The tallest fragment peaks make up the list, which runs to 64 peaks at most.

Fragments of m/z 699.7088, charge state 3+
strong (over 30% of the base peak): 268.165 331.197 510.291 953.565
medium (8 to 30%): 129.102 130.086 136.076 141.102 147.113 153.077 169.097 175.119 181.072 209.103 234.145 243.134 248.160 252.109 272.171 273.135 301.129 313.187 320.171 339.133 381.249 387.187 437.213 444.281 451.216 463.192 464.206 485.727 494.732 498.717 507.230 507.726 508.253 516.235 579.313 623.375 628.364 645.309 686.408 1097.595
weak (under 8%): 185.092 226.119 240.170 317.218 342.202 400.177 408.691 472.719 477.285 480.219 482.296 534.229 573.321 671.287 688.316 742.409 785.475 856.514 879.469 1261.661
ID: [Carbamyl]-HALDAHQQSIPAVLEIPSK
Posterior probability: 99%
Not ruled out: -
Molecular formula: C92H149N27O29; Theoretical neutral mass: 2096.1015 Da; Precursor error: +1.5 ppm; Share of listed intensity explained: 70%; Cleavages seen: 16 of 18; Neutral mass: 2096.105 Da
Assigned peaks: y1-H2O = 129.102, y1-NH3 = 130.086, PA-CO internal = 141.102, y1 = 147.113, a1 = 153.077, PA internal = 169.097, b1 = 181.072, PS internal = 185.092, AH internal = 209.103, y2 = 234.145, LE internal = 243.134, b2 = 252.109, PAV internal = 268.165, y3-H2O = 313.187, y3 = 331.197, VLE internal = 342.202, IPAV internal = 381.249, b7-NH3++ = 400.177, b7++ = 408.691, LDAH internal = 437.213, y4 = 444.281, b8-NH3++ = 464.206, b8++ = 472.719, y9++ = 477.285, b4 = 480.219, b9-H2O++ = 507.230, b9-NH3++ = 507.726, PAVLE internal = 510.291, b9++ = 516.235, y5 = 573.321, PAVLEI internal = 623.375, y6 = 686.408, b6 = 688.316, y7 = 785.475, y8 = 856.514, y9 = 953.565

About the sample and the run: The sample was sourced from Homo sapiens. Recorded for this sample: clinical group: histologically normal; time: fetal; material: brain; extract: basic reversed-phase peptide fractionation; method: basic reversed-phase fractionation, LTQ Orbitrap Elite; fraction: 22. Peptides were generated by digestion with trypsin. Frag. method: HCD.